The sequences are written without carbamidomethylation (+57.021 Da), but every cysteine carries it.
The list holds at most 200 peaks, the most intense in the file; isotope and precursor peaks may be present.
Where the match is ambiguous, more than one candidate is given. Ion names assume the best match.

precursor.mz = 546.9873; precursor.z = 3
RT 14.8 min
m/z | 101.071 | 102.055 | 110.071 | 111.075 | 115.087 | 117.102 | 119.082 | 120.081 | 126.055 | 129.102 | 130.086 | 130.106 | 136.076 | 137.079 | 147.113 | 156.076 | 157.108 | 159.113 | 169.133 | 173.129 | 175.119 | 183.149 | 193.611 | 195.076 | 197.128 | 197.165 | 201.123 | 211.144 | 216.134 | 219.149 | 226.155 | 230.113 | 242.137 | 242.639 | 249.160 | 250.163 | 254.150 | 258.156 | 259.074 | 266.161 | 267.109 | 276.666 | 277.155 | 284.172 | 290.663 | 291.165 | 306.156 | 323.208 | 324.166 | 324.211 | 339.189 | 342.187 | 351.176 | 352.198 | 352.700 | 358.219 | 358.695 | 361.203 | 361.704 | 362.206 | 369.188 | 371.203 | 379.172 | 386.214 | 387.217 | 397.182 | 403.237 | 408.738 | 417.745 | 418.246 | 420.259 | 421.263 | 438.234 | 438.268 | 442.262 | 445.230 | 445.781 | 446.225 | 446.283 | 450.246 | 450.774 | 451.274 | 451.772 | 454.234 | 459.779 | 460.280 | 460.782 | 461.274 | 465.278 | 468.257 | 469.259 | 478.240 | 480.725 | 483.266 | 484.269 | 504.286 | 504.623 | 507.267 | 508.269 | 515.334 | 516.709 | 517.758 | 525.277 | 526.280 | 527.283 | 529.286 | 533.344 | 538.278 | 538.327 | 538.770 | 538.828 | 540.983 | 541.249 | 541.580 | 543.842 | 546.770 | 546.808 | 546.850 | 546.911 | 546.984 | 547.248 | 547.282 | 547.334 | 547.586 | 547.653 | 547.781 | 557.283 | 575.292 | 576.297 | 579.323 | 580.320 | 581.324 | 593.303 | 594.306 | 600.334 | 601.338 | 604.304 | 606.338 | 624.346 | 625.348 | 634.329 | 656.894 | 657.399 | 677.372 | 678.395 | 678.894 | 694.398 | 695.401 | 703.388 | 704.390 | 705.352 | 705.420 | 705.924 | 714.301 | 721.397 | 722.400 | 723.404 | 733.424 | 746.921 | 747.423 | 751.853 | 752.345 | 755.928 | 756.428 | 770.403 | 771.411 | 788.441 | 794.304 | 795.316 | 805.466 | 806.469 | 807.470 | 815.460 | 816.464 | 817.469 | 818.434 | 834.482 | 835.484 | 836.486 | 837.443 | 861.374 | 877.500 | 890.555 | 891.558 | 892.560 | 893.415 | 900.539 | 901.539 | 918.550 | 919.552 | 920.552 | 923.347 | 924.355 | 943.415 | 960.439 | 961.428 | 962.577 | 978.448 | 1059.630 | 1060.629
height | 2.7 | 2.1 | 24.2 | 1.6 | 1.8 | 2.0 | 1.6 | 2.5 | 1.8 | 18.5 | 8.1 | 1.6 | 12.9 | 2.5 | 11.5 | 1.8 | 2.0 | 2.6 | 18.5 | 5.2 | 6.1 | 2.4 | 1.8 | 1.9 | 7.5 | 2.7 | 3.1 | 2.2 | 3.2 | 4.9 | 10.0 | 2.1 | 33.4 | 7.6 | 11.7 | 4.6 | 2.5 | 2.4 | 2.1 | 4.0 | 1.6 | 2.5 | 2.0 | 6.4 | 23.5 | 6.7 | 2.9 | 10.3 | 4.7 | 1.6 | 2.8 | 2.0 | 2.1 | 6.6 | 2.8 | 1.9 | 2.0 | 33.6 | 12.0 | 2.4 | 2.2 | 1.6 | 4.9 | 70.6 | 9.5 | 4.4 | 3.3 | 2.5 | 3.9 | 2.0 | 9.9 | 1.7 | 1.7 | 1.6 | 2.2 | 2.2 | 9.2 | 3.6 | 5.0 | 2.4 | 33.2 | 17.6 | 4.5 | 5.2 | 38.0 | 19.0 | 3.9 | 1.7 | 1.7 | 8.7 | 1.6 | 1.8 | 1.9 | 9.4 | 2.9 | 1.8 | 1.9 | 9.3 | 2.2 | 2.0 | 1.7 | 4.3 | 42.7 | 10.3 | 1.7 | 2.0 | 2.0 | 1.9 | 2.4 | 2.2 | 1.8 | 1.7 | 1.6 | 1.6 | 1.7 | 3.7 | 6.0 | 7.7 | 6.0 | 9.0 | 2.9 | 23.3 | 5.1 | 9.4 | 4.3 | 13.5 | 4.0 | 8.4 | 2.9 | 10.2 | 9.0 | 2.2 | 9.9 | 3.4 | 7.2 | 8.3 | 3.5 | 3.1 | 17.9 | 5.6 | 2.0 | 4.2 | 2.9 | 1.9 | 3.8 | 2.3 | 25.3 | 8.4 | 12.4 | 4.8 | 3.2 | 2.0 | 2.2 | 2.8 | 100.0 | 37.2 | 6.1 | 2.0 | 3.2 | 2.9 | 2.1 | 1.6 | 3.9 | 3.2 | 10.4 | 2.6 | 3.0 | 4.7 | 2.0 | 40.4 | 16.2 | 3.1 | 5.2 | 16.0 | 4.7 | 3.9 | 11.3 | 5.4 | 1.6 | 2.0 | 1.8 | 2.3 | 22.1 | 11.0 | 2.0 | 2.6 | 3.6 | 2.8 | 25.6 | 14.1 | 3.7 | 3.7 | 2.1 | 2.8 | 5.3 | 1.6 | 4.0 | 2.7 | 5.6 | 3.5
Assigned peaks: 147.113 -> y1 | 284.172 -> y2 | 371.203 -> y3 | 468.257 -> y4 | 525.277 -> y5 | 624.346 -> y6 | 721.397 -> y7 | 361.203 -> y7 2+ | 834.482 -> y8 | 417.745 -> y8 2+ | 962.577 -> y9 | 1059.630 -> y10 | 258.156 -> b2 | 386.214 -> b3 | 193.611 -> b3 2+ | 483.266 -> b4 | 242.137 -> b4 2+ | 290.663 -> b5 2+ | 677.372 -> b6 | 339.189 -> b6 2+ | 805.466 -> b7 | 403.237 -> b7 2+ | 918.550 -> b8 | 459.779 -> b8 2+ | 678.395 -> b13 2+ | 746.921 -> b14 2+ | 129.102 -> y1-H2O | 130.086 -> y1-NH3 | 266.161 -> y2-H2O | 450.246 -> y4-H2O | 507.267 -> y5-H2O | 606.338 -> y6-H2O | 703.388 -> y7-H2O | 352.198 -> y7-H2O 2+ | 816.464 -> y8-H2O | 408.738 -> y8-H2O 2+ | 369.188 -> b3-NH3 | 788.441 -> b7-NH3 | 900.539 -> b8-H2O | 450.774 -> b8-H2O 2+ | 358.219 -> a3 | 890.555 -> a8 | 540.983 -> p-H2O 3+ | 546.984 -> p 3+ | 169.133 -> PV-CO internal | 183.149 -> LP-CO internal | 197.128 -> PV internal | 211.144 -> LP internal | 226.155 -> PK internal | 230.113 -> TQ internal | 254.150 -> PVG internal | 323.208 -> PPK internal | 379.172 -> GPSH internal | 420.259 -> PPPK internal | 438.234 -> PVGPS internal | 533.344 -> PPPKL internal | 575.292 -> PVGPSH internal | 101.071 -> immonium Q | 110.071 -> immonium H | 111.075 -> immonium H iso1 | 130.106 -> y1-H2O iso1 | 242.639 -> b4 2+ iso1 | 291.165 -> b5 2+ iso1 | 324.211 -> PPK internal iso1 | 352.700 -> y7-H2O 2+ iso1 | 361.704 -> y7 2+ iso1 | 362.206 -> y7 2+ iso2 | 387.217 -> b3 iso1 | 418.246 -> y8 2+ iso1 | 421.263 -> PPPK internal iso1 | 451.274 -> b8-H2O 2+ iso1 | 451.772 -> b8-H2O 2+ iso2 | 460.280 -> b8 2+ iso1 | 460.782 -> b8 2+ iso2 | 469.259 -> y4 iso1 | 484.269 -> b4 iso1 | 508.269 -> y5-H2O iso1 | 526.280 -> y5 iso1 | 527.283 -> y5 iso2 | 576.297 -> PVGPSH internal iso1 | 625.348 -> y6 iso1 | 678.894 -> b13 2+ iso1 | 704.390 -> y7-H2O iso1 | 722.400 -> y7 iso1 | 723.404 -> y7 iso2 | 747.423 -> b14 2+ iso1 | 806.469 -> b7 iso1 | 807.470 -> b7 iso2 | 817.469 -> y8-H2O iso1 | 835.484 -> y8 iso1 | 836.486 -> y8 iso2 | 891.558 -> a8 iso1 | 892.560 -> a8 iso2 | 901.539 -> b8-H2O iso1 | 919.552 -> b8 iso1 | 920.552 -> b8 iso2 | 1060.629 -> y10 iso1
Peptide candidates:
1) RTQPPPKLPVGPSHK: very strong, 99%
PTMs: none
Elemental formula: C74H123N23O19
Monoisotopic mass: 1637.9366 Da
Precursor error: +2.1 ppm
Backbone bonds with an ion: 13 of 14
Protein match: NADH dehydrogenase [ubiquinone] 1 alpha subcomplex subunit 7 (NDUFA7, O95182)
Location: 34-48
Stretches of unproven order: R1-T2

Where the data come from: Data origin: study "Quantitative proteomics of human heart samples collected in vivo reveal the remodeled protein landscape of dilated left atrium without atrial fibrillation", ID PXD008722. Sample organism: Homo sapiens. Proteolytic enzyme: trypsin. Spectra were recorded on Q Exactive using HCD fragmentation.